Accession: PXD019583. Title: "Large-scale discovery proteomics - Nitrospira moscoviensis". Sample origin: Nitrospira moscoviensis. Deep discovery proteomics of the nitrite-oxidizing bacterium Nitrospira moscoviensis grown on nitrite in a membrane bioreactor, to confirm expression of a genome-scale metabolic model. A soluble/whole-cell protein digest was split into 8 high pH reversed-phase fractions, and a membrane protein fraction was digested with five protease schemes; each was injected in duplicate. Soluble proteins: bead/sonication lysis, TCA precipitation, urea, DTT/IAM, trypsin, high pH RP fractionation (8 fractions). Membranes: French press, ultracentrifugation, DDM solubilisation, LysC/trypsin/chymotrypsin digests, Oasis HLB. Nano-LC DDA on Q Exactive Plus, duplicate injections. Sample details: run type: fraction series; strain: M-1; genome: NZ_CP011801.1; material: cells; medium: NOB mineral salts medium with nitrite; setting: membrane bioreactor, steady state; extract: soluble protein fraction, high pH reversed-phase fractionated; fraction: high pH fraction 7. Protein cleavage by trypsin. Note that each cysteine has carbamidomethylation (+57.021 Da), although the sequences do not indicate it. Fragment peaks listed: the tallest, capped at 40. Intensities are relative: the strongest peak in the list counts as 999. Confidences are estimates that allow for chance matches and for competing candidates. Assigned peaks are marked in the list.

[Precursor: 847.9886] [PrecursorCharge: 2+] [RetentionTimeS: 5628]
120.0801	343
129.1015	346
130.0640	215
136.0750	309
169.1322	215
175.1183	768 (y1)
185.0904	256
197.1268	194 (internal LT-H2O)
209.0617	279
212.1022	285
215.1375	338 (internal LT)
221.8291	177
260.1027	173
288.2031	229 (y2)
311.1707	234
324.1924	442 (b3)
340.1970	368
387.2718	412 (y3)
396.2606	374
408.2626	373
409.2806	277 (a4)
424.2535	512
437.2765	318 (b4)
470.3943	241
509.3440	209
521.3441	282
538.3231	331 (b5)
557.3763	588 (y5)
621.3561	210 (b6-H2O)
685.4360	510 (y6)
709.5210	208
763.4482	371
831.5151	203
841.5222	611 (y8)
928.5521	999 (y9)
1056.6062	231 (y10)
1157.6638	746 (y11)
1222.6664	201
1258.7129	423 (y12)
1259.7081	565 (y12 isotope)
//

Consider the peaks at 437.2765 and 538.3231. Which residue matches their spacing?
The observed gap, 101.0466, agrees with the residue mass of threonine (T), 101.0477.

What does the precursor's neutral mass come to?
Applying (m/z − 1.00728) × 2 yields 1693.963 Da.

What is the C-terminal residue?
That is arginine (R).

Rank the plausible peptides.
[Gln->pyro-Glu]-QVLLTTQSGVQGIVLR - 99%

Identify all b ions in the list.
b3, b4 and b5.

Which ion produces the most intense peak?
m/z 928.5521, ion y9, the last 9 residues (SGVQGIVLR), charge 1+.

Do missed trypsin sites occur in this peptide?
None were missed.